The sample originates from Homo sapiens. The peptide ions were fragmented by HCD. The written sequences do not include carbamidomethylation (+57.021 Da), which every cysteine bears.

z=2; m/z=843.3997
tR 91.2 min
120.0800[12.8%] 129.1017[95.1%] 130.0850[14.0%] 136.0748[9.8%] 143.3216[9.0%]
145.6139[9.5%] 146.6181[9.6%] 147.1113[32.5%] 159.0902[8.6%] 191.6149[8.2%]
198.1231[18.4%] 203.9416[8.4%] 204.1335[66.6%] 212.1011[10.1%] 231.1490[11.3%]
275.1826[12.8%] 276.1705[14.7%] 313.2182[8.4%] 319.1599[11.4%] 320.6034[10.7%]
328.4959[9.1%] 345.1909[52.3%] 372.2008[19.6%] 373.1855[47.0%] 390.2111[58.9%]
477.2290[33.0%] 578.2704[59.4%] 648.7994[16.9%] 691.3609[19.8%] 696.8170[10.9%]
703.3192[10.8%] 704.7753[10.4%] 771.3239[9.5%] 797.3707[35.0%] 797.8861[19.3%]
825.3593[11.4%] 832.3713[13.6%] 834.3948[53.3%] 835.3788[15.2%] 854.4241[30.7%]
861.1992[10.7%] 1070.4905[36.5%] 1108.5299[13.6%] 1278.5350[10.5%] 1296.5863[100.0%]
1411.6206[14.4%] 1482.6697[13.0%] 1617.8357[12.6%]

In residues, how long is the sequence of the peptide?
15 residues.

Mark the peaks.
y1 +K: 147.11
y2 +G: 204.13
y3 +D: 319.16
y5 +GT: 477.23
y6 +T: 578.27
y7 +L: 691.36
y8 +Y: 854.42
y10 +TD: 1070.49
y12 +PE: 1296.59
y12(2+): 648.80
b2 +KF: 276.17
b3 +N: 390.21
b7: 832.37
b9 +YL: 1108.53
b13: 1482.67
y1-H2O: 129.10
y1-NH3: 130.09
y13-H2O(2+): 696.82
b3-H2O: 372.20
b3-NH3: 373.19
prec-H2O(2+): 834.39
NP internal: 212.10
Imm-F: 120.08
Imm-Y: 136.07

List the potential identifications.
KFNPETDYLTGTDGK (prob. 99%)

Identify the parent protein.
Aconitate hydratase, mitochondrial (ACO2, Q99798), residues 506 to 520.